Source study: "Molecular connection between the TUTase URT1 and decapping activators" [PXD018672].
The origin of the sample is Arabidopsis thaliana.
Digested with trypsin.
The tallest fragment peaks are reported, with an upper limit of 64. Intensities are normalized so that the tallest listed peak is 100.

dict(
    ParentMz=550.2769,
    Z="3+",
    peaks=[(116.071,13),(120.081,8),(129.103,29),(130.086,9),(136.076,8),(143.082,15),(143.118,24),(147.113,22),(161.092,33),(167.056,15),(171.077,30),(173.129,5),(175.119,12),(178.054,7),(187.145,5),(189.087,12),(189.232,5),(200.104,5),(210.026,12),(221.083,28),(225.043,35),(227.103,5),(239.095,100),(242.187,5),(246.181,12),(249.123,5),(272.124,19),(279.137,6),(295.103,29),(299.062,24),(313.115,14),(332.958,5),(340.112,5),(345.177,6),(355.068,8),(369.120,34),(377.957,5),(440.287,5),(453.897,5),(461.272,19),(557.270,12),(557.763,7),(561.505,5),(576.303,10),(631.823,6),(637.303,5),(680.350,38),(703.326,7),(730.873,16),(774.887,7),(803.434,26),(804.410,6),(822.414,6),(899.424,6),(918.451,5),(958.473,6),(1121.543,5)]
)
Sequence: TSTPSTRN[Deamidated]GAVDSQVK, 90%
Modifications: deamidation on N8
Formula: C66H113N21O28
Calculated monoisotopic mass: 1647.8064 Da
Precursor error: +1.5 ppm
Explained intensity: 37%
Annotation: {"147.113": "y1", "246.181": "y2", "461.272": "y4", "576.303": "y5", "803.434": "y8", "918.451": "y9", "631.823": "y12(2+)", "680.350": "y13(2+)", "730.873": "y14(2+)", "189.087": "b2", "129.103": "y1-18", "130.086": "y1-17", "171.077": "b2-18", "272.124": "b3-18", "161.092": "a2", "557.270": "internal PSTRN[Deamidated]"}